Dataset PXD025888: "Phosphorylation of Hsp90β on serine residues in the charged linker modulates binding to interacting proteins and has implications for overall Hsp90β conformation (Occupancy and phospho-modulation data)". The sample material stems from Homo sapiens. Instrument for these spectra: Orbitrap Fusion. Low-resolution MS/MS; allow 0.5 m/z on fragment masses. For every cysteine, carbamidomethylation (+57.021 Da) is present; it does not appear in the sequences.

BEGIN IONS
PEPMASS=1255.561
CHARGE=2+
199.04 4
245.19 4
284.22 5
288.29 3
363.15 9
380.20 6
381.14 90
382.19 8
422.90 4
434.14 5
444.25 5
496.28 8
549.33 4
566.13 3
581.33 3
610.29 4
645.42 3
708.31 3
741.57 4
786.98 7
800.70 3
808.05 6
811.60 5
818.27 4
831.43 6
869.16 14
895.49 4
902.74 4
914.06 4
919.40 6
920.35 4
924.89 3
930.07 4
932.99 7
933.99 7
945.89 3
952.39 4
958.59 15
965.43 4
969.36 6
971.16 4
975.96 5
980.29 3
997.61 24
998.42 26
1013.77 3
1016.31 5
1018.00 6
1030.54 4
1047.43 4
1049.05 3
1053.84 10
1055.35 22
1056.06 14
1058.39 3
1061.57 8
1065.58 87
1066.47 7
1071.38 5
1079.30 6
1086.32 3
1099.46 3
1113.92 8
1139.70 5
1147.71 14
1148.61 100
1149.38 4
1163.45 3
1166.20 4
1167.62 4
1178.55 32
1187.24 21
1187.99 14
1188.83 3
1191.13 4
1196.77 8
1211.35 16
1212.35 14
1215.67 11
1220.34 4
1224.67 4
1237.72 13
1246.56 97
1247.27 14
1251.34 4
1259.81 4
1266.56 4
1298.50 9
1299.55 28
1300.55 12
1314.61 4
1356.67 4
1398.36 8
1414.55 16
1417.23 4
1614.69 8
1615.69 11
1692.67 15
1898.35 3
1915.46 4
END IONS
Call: VDGEDEEGK(+8.01)EDGR(+10.01)EEGK(+8.01)EDPEK(+8.01)
Conf.: 99%
PTMs: a heavy SILAC label on K9, a heavy SILAC label on R13, a heavy SILAC label on K17 and a heavy SILAC label on K22
Theoretical neutral mass: 2509.1030 Da
Peak identities: y20²⁺ 1148.61, precursor-H2O²⁺ 1246.56, y3 381.14, b19²⁺ 1065.58, b21²⁺ 1178.55, y11 1299.55, y17²⁺ 998.42, y18²⁺ 1055.35, b11 1211.35, y12 1414.55, b15 1692.67, b11 M+1 1212.35, y15²⁺ 869.16, y11 M+1 1300.55, y3-H2O 363.15, y3 M+1 382.19, y4 496.28, b10-NH3 1079.30, y2 284.22, b12-NH3 1251.34, y7 818.27, y9-H2O 1058.39